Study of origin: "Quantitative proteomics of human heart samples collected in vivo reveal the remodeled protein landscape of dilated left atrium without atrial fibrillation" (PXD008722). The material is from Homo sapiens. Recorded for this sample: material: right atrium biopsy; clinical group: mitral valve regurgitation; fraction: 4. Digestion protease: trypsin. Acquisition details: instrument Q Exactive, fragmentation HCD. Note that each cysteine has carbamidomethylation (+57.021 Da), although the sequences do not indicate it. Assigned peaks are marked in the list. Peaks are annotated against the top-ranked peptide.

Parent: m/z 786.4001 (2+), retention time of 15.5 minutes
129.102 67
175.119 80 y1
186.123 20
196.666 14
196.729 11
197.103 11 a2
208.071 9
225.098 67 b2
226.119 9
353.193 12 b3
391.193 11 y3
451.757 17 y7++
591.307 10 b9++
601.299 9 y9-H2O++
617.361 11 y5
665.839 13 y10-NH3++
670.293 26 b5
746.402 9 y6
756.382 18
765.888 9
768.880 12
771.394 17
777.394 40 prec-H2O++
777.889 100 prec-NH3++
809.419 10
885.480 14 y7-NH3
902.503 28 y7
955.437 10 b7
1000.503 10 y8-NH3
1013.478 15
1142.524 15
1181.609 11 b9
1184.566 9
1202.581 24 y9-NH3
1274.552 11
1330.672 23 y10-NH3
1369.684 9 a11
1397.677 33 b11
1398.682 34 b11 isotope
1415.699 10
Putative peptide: SHKW[Oxidation]DRELISER
P(correct): 75%
Precursor neutral mass: 1570.786 Da